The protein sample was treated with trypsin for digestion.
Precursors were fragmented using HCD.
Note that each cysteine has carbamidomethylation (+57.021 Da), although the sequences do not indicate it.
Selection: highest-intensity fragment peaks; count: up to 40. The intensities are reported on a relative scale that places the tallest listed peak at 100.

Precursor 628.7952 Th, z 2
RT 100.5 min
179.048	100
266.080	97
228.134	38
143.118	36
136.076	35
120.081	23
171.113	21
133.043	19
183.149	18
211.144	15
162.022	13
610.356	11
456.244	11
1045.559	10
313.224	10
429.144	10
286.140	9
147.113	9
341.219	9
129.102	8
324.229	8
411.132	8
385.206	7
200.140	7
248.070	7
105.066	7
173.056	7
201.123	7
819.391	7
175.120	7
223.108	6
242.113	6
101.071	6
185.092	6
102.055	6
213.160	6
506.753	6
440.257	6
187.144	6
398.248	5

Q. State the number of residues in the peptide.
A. 12 amino acid residues.

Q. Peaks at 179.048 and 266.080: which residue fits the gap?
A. It works out to 87.032, which fits serine (S) (residue mass 87.032).

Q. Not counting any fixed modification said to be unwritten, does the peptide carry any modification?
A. None.

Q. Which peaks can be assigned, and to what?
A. 179.048 [y1]; 266.080 [y2]; 429.144 [y3]; 171.113 [b2]; 228.134 [b3]; 341.219 [b4]; 456.244 [b5]; 248.070 [y2-18]; 411.132 [y3-18]; 143.118 [a2]; 200.140 [a3]; 313.224 [a4]; 286.140 [int(GID)]; 385.206 [int(VGID)]; 133.043 [imm C(cam)]; 136.076 [imm Y]

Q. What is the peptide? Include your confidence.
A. AVGIDLGTTYSC
Probability correct: 99%

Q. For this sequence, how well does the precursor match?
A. Error in ppm: +0.3 (calculated m/z 628.7950).

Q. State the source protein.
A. Heat shock cognate 71 kDa protein (HSPA8, P11142, Homo sapiens), residues 6 to 17 (other genes whose proteins hold it: 4).

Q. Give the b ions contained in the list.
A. b2, b3, b4 and b5.